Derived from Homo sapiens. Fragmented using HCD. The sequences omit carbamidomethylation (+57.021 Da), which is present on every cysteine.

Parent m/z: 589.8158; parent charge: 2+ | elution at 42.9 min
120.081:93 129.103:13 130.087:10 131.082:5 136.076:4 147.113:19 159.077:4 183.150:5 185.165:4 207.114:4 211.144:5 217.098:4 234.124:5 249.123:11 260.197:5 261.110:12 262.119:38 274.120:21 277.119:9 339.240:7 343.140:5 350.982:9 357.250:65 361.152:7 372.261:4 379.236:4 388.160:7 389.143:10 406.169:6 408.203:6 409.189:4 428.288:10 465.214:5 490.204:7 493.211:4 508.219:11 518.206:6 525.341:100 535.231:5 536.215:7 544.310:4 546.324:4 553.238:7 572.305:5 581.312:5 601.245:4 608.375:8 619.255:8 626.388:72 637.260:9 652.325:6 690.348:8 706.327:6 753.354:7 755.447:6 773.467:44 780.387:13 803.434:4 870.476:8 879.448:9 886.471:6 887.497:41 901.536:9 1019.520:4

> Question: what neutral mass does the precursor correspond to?
1177.617 Da [(m/z − 1.00728) × 2].

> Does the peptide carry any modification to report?
No, none to report.

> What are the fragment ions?
147.113 = y1 +K, 260.197 = y2 +L, 357.250 = y3 +P, 428.288 = y4 +A, 525.341 = y5 +P, 626.388 = y6 +T, 887.497 = y8 +NF, 406.169 = b4, 553.238 = b5 +F, 129.103 = y1-H2O, 130.087 = y1-NH3, 339.240 = y3-H2O, 608.375 = y6-H2O, 755.447 = y7-H2O, 870.476 = y8-NH3, 274.120 = b3-H2O, 388.160 = b4-H2O, 389.143 = b4-NH3, 535.231 = b5-H2O, 536.215 = b5-NH3, 637.260 = b6-NH3, 183.150 = internal-PL-CO, 211.144 = internal-PL, 234.124 = internal-FN-CO, 249.123 = internal-FT, 262.119 = internal-FN, 379.236 = internal-PAPL, 409.189 = internal-FNF, 120.081 = immonium F

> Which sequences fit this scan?
GSFNFTPAPLK
Confidence in the match: near certain

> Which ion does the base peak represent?
It is y5 at m/z 525.341: the last 5 residues (PAPLK), charge 1+.